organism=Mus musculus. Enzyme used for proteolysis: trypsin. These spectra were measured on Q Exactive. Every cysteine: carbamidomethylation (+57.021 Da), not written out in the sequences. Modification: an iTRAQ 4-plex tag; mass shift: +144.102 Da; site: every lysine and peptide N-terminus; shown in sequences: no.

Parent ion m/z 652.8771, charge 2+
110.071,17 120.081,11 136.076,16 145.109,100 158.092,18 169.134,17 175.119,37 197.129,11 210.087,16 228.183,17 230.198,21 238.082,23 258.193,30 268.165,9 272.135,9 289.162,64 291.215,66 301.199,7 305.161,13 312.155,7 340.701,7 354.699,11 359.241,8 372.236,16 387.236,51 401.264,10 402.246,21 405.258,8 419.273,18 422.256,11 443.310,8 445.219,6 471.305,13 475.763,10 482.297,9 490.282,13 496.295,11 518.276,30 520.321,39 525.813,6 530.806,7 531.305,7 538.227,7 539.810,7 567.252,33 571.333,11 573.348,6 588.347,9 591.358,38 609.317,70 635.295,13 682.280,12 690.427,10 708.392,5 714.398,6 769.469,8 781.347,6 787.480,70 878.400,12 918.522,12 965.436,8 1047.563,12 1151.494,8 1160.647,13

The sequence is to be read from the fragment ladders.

The precursor, m/z 652.8771 with charge state 2+, has neutral mass 1303.740 Da.

y ions: C-terminus first, starting mass water plus a proton (19.018):
y1 291.215: +272.197 = K(+144.10)
y2 419.273: +128.058 = Q
y3 520.321: +101.048 = T
y4 591.358: +71.037 = A
y5 690.427: +99.069 = V
y6 787.480: +97.053 = P
y7 918.522: +131.042 = M
y8 1047.563: +129.041 = E
Remaining mass between the last y ion and MH+: 257.18 = L/I with the terminal +144.10

b series from the N-terminal end, starting value H+ (1.007):
b1 258.193: +257.186 = L/I with the terminal +144.10
b2 387.236: +129.043 = E
b3 518.276: +131.040 = M
b5 714.398: +196.122 = possibly P + V

The matching sequence is IEMPVATQK, which has a calculated mass of 1303.741 Da. Note that the steps do not separate L from I.

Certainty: 0.99
Fragment annotation: 145.109: whole tag; 230.198: a(1); 258.193: b(1); 268.165: internal PVA; 291.215: y(1); 359.241: a(2); 387.236: b(2); 401.264: y(2)-H2O; 402.246: y(2)-NH3; 419.273: y(2); 490.282: a(3); 518.276: b(3); 520.321: y(3); 573.348: y(4)-H2O; 591.358: y(4); 690.427: y(5); 714.398: b(5); 769.469: y(6)-H2O; 787.480: y(6); 918.522: y(7); 1047.563: y(8)